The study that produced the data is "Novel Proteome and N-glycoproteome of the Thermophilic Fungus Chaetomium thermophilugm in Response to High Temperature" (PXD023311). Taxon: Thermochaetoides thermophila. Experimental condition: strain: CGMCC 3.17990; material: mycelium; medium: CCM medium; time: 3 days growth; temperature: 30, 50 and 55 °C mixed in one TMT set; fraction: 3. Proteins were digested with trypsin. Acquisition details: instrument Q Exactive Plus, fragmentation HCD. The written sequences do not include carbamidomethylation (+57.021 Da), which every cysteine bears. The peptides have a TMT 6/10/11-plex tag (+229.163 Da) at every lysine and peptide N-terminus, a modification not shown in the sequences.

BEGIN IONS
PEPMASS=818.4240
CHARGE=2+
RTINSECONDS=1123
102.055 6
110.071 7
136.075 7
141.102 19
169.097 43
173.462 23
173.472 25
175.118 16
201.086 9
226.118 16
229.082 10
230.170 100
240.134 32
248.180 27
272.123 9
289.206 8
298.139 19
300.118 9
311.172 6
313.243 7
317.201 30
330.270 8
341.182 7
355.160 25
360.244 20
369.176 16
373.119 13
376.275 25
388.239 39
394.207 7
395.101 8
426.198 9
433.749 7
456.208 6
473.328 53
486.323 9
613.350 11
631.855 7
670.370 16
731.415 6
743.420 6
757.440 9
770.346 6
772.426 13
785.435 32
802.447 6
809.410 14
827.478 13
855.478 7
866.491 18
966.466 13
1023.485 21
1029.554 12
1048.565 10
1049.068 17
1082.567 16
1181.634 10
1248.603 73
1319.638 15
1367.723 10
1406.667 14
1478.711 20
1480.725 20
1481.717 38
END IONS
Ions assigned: no ion series assigned
Likeliest peptide: not identified
Neutral mass: 1634.833 Da